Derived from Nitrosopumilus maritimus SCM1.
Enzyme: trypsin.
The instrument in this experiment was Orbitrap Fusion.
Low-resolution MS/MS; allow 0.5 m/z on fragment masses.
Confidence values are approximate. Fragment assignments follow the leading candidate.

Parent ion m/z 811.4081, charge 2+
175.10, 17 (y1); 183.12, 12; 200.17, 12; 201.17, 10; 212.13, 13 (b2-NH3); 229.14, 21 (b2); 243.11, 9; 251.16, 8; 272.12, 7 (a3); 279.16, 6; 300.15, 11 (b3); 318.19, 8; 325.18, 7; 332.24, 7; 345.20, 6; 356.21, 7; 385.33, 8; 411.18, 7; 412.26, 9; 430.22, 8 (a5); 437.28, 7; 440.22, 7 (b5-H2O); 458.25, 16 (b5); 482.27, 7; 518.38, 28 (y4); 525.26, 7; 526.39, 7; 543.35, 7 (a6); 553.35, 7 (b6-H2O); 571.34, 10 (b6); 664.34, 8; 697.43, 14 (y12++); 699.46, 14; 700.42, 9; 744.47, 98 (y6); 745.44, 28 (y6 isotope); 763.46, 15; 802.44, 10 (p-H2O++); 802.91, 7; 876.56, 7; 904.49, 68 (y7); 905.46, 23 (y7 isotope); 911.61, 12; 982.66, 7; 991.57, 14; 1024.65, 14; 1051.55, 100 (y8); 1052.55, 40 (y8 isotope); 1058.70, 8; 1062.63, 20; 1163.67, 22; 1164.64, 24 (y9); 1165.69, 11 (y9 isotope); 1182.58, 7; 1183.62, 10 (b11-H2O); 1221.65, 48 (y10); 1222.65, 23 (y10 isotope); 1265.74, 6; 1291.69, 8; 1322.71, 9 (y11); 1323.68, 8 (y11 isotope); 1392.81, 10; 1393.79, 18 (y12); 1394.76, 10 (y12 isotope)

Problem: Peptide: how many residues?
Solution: Peptide length = 14 residues.

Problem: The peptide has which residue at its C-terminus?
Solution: Arginine, symbol R.

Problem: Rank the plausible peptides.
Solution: LDATGLFC(+57.02)PEPVFR
Est. probability: 99%
Competing matches: none found

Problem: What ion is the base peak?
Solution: The annotation at m/z 1051.55 is y8, which stands for the last 8 residues (FCPEPVFR), charge 1+.

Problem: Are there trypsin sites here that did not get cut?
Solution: No missed cleavages.